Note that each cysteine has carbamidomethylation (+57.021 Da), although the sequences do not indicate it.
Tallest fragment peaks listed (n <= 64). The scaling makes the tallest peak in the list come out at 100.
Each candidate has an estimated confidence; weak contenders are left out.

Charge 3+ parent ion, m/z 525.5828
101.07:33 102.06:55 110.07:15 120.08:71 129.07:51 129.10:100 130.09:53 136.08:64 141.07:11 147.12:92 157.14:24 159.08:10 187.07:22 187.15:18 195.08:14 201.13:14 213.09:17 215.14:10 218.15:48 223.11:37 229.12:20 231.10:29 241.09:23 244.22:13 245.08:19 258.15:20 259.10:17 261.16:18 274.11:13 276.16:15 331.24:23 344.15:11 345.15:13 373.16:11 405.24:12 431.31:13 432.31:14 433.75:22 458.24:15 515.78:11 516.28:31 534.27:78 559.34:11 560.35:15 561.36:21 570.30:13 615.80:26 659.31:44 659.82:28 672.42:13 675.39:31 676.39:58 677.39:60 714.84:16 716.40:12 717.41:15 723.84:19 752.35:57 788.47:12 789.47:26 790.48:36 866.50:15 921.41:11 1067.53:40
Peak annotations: 101.07 (a2), 102.06 (immonium E), 120.08 (immonium F), 129.07 (b2), 129.10 (y1-H2O), 130.09 (y1-NH3), 136.08 (immonium Y), 147.12 (y1), 258.15 (y2-H2O), 274.11 (int. GES), 276.16 (y2), 345.15 (b4), 534.27 (y8²⁺), 570.30 (y4), 615.80 (y9²⁺), 714.84 (y11-H2O²⁺), 723.84 (y11²⁺), 752.35 (y12²⁺), 1067.53 (y8)
Candidate sequences:
  AGESYPERDFFEK	0.99
Modified residues: none; Theoretical neutral mass: 1573.7049 Da; Error: +13.8 ppm; Explained intensity: 47%; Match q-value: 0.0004; Protein: Gamma-glutamyl-gamma-aminobutyrate hydrolase (BTBSAS_10167, A0A1D2KN93); Position in protein: 84-96; Taxon: Brochothrix thermosphacta; Precursor neutral mass: 1573.727 Da; Residues the ladder does not order: E3-S4, P6-D9

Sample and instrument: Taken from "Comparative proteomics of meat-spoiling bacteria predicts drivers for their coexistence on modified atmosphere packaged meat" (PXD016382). Sample conditions: material: bacterial cells; medium: meat simulation medium; time: exponential growth phase. The digest was prepared with trypsin. Instrument = Q Exactive HF-X; fragmentation = HCD.